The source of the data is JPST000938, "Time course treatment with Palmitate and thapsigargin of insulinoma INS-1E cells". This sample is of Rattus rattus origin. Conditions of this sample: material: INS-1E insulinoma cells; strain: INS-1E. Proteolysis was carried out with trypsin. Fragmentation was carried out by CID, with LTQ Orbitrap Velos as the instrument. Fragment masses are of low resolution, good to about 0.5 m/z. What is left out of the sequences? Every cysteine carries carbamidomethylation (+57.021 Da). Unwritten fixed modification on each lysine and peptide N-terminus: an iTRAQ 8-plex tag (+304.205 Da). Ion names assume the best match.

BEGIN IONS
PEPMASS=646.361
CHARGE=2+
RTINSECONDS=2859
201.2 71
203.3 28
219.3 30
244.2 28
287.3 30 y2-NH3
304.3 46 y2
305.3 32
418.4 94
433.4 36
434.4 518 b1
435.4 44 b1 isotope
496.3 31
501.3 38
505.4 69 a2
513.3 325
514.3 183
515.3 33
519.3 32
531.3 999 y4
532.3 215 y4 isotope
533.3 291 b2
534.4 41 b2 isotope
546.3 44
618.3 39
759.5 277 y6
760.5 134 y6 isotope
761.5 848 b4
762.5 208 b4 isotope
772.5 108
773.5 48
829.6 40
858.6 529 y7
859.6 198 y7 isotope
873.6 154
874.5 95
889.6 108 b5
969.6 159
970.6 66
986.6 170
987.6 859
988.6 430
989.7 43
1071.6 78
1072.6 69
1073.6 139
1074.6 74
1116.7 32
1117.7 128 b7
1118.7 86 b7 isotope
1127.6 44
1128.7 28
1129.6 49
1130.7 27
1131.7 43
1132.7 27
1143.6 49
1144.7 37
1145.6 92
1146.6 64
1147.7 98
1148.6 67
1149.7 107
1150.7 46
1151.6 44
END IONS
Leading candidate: EVLDQVER
Estimated probability: 95%
Calculated mass: 1290.7086 Da
Explained intensity: 52%
Bond coverage: 6 of 7
Stretches of unproven order: L3-D4